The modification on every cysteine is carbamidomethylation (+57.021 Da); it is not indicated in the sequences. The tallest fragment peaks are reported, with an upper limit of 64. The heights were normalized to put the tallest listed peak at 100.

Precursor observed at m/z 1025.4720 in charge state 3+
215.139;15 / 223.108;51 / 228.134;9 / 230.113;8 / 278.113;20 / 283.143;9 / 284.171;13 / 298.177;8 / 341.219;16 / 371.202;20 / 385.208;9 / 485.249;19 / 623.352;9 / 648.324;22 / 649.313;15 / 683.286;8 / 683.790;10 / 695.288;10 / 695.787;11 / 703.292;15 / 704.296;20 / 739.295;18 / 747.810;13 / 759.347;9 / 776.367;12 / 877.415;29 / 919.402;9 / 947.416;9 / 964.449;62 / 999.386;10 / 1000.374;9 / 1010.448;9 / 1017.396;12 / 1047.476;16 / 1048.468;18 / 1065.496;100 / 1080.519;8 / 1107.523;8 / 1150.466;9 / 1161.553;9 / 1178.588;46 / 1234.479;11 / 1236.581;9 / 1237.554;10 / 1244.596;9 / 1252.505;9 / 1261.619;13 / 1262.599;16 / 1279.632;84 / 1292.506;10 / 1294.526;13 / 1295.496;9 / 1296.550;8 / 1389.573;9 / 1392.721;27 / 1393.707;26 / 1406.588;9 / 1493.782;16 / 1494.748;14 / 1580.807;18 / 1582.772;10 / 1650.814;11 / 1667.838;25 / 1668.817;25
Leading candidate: [+42.0106]-TPQNSADCTYNLSSTLTLTSTQYNSHK [fairly confident]
Neutral mass: 3073.394 Da; Order not shown by the fragments: T1-T9, Y10-N11, Q22-Y23, H26-K27
Fragment annotation:
215.139;15 [internal TL] / 223.108;51 [b2-H2O] / 228.134;9 [internal NL] / 230.113;8 [internal TQ] / 278.113;20 [internal YN] / 283.143;9 [unknown] / 284.171;13 [y2] / 298.177;8 [unknown] / 341.219;16 [unknown] / 371.202;20 [y3] / 385.208;9 [unknown] / 485.249;19 [y4] / 623.352;9 [unknown] / 648.324;22 [unknown] / 649.313;15 [unknown] / 683.286;8 [unknown] / 683.790;10 [unknown] / 695.288;10 [unknown] / 695.787;11 [unknown] / 703.292;15 [unknown] / 704.296;20 [unknown] / 739.295;18 [b7-NH3] / 747.810;13 [unknown] / 759.347;9 [y6-NH3] / 776.367;12 [y6] / 877.415;29 [y7] / 919.402;9 [unknown] / 947.416;9 [y8-NH3] / 964.449;62 [y8] / 999.386;10 [b9-H2O] / 1000.374;9 [b9-NH3] / 1010.448;9 [unknown] / 1017.396;12 [b9] / 1047.476;16 [y9-H2O] / 1048.468;18 [y9-NH3] / 1065.496;100 [y9] / 1080.519;8 [unknown] / 1107.523;8 [unknown] / 1150.466;9 [unknown] / 1161.553;9 [y10-NH3] / 1178.588;46 [y10] / 1234.479;11 [unknown] / 1236.581;9 [unknown] / 1237.554;10 [unknown] / 1244.596;9 [unknown] / 1252.505;9 [unknown] / 1261.619;13 [y11-H2O] / 1262.599;16 [y11-NH3] / 1279.632;84 [y11] / 1292.506;10 [unknown] / 1294.526;13 [b11] / 1295.496;9 [unknown] / 1296.550;8 [unknown] / 1389.573;9 [b12-H2O] / 1392.721;27 [y12] / 1393.707;26 [unknown] / 1406.588;9 [unknown] / 1493.782;16 [y13] / 1494.748;14 [unknown] / 1580.807;18 [y14] / 1582.772;10 [unknown] / 1650.814;11 [y15-NH3] / 1667.838;25 [y15] / 1668.817;25 [unknown]

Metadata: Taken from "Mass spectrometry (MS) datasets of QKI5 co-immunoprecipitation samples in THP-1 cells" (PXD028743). The sample derives from Homo sapiens. Nuclei isolated by subcellular fractionation, lysed in RIPA buffer, immunoprecipitated with anti-QKI5 or IgG plus protein A beads; eluates run on SDS-PAGE, bands excised, in-gel trypsin digestion, desalting; LC-MS/MS on Q Exactive. Recorded for this sample: strain: THP-1; material: nuclear lysate; treatment: anti-QKI5 immunoprecipitation. Peptides were produced with trypsin as the protease. Acquired on Q Exactive with HCD.